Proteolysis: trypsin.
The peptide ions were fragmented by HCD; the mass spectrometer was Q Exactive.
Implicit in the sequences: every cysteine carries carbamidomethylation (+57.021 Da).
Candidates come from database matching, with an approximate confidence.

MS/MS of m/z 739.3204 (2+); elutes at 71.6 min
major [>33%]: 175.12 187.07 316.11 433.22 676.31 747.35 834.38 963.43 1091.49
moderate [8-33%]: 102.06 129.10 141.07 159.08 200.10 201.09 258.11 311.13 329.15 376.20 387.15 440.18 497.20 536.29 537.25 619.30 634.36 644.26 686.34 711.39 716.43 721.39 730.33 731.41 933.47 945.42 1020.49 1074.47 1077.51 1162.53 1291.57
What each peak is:
mz,ion
102.06,imm(E)
159.08,a2
175.12,y1
187.07,b2
200.10,internal AQ
201.09,internal EA
258.11,internal QE
311.13,internal EAQ-H2O
316.11,b3
329.15,internal EAQ
376.20,y3
387.15,b4
433.22,y4
497.20,b5-H2O
619.30,y5
644.26,b6
676.31,y6
747.35,y7
834.38,y8
945.42,y9-H2O
963.43,y9
1074.47,y10-NH3
1091.49,y10
1162.53,y11
1291.57,y12
Candidate: GEEAQESAGWGSNR (prob. 0.99)
Modifications: none
Chemical formula: C59H88N20O25
Precursor mass error: +2.2 ppm
Explained intensity: 81%
Bond coverage: 11 of 13
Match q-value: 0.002
Precursor neutral mass: 1476.626 Da
Peptide ends: one end was not made by the enzyme